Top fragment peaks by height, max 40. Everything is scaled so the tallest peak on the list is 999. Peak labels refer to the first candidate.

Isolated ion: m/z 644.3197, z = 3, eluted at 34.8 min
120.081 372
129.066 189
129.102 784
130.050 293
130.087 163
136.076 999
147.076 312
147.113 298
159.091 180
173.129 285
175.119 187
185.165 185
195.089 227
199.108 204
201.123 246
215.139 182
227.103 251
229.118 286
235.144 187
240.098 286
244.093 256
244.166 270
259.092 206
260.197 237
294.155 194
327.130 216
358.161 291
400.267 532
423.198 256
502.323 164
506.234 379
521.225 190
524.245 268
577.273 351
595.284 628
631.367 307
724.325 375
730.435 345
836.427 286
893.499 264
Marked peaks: 147.113 -> y1+ +K, 260.197 -> y2+ +I, 502.323 -> y4+ +EI, 631.367 -> y5+ +E, 730.435 -> y6+ +V, 893.499 -> y7+ +Y, 195.089 -> b2+ +HG, 294.155 -> b3+ +V, 423.198 -> b4+ +E, 524.245 -> b5+ +T, 595.284 -> b6+ +A, 724.325 -> b7+ +E, 129.102 -> y1-H2O+, 130.087 -> y1-NH3+, 506.234 -> b5-H2O+, 577.273 -> b6-H2O+, 201.123 -> int. VE-CO, 229.118 -> int. VE, 244.093 -> int. QD, 259.092 -> int. EE, 358.161 -> int. VEE, 521.225 -> int. YVEE, 136.076 -> immonium Y
Assignment: HGVETAEQDAYVEEIIK [very strong]
Modifications: none
Formula: C84H131N21O31
Cleavages seen: 12 of 16
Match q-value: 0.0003
Measured neutral mass: 1929.937 Da

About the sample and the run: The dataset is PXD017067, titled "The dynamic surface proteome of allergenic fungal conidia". Conditions of this sample: organism: Alternaria alternata; material: resting conidia. Proteins were subjected to digestion with trypsin. For these measurements the instrument was Q Exactive.